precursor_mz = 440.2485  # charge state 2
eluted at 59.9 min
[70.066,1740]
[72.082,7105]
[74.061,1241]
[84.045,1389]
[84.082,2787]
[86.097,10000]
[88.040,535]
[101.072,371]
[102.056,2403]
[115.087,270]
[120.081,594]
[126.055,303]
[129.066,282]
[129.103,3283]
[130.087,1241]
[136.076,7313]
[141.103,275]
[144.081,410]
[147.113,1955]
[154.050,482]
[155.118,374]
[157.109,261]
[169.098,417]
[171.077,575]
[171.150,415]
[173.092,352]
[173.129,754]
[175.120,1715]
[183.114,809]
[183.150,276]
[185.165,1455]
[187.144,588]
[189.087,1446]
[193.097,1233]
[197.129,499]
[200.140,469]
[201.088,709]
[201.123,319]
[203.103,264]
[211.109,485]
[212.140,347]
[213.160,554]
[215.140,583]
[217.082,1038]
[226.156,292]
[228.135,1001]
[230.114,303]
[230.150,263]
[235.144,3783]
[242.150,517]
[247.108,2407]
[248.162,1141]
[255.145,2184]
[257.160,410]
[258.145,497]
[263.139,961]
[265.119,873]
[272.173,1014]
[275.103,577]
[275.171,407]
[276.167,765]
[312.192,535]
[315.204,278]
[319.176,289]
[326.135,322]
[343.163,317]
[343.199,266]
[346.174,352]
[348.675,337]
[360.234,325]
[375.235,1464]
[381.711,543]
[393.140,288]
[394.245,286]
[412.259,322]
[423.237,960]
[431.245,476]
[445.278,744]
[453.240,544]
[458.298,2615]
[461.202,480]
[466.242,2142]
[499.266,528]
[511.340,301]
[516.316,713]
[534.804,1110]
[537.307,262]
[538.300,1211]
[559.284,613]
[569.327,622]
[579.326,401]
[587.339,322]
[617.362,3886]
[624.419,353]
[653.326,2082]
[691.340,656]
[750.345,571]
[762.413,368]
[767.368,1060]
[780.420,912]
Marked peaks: 147.113 (y1 +K); 275.171 (y2 +Q); 445.278 (y4 +GL); 516.316 (y5 +A); 617.362 (y6 +T); 780.420 (y7 +Y); 263.139 (b2 +VY); 129.103 (y1-H2O); 130.087 (y1-NH3); 257.160 (y2-H2O); 258.145 (y2-NH3); 762.413 (y7-H2O); 381.711 (y7-H2O++); 346.174 (b3-H2O); 235.144 (a2); 431.245 (precursor-H2O++); 230.114 (internal TAG); 242.150 (internal AGL); 343.199 (internal TAGL); 72.082 (imm(V)); 74.061 (imm(T)); 84.045 (imm(Q-NH3)); 84.082 (imm(K-NH3)); 86.097 (imm(L/I)); 101.072 (imm(Q)); 136.076 (imm(Y))
Rank 1: VYTAGLQK
Match confidence: 90%
Not ruled out: none found
Mods: none
Chemical formula: C40H66N10O12
Monoisotopic mass: 878.4862 Da
Precursor mass error: -4.2 ppm
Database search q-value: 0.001
Protein match: Argininosuccinate lyase (ARG4, P04076)
Protein positions: 44-51
Neutral mass: 878.482 Da
Stretches of unproven order: G5-L6
Apparently also in the isolation window: LNDYVTR (2+), giving 175.120 (y1); 228.135 (b2); 276.167 (y2); 343.163 (b3); 375.235 (y3); 538.300 (y4); 653.326 (y5); 767.368 (y6)

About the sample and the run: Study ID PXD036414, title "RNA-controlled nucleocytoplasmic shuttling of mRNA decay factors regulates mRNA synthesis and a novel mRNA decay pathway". Material from Saccharomyces cerevisiae was analysed. Experimental condition: treatment: anti-FLAG pull-down (bait Xrn1-FLAG); extract: SDS-PAGE in-gel tryptic digest. Protease for the digest: trypsin. The mass spectrometer used was Q Exactive, with HCD as the fragmentation method.